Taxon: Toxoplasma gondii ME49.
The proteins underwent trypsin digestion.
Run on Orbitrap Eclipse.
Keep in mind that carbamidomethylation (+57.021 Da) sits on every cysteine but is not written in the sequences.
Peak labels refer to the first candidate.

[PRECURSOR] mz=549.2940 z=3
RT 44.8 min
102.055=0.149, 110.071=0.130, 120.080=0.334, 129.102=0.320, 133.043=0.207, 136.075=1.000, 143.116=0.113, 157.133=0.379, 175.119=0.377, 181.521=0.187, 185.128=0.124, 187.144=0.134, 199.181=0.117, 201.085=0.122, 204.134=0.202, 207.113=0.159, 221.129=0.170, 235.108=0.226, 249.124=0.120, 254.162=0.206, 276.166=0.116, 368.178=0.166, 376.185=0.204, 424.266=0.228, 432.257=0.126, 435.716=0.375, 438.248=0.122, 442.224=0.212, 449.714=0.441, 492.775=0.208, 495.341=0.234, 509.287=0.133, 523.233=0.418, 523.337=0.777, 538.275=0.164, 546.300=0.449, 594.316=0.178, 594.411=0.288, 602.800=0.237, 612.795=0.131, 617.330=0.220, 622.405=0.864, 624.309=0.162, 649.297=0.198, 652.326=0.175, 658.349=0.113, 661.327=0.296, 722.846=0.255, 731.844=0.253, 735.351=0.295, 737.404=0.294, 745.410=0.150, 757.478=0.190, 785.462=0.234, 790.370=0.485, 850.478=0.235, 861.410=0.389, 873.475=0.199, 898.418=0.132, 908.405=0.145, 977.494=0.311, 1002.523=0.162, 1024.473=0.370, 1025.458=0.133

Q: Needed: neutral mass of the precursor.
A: That works out to 1644.860 Da: (m/z − 1.00728) × 3.

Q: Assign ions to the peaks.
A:
y(1)	175.119
y(2)	276.166
y(4)	432.257
y(5)	546.300
y(6)	661.327
y(7)	790.370
y(8)	861.410
y(9)	1024.473
b(4)	424.266
b(5)	523.337
b(6)	622.405
b(7)	785.462
y(11)-H2O++	602.800
a(5)	495.341
a(6)	594.411
a(7)	757.478
Imm-E	102.055
Imm-Y	136.075

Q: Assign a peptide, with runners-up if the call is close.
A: RGPLVVYAEDNGVTR
Posterior probability: 99%

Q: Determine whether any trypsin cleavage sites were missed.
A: The enzyme failed to cut after R1, giving a count of 1.

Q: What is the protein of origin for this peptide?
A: Ribosomal protein RPL4 (RPL4, S8ESF3), residues 238 to 252.

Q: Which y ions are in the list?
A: y1, y2, y4, y5, y6, y7, y8 and y9.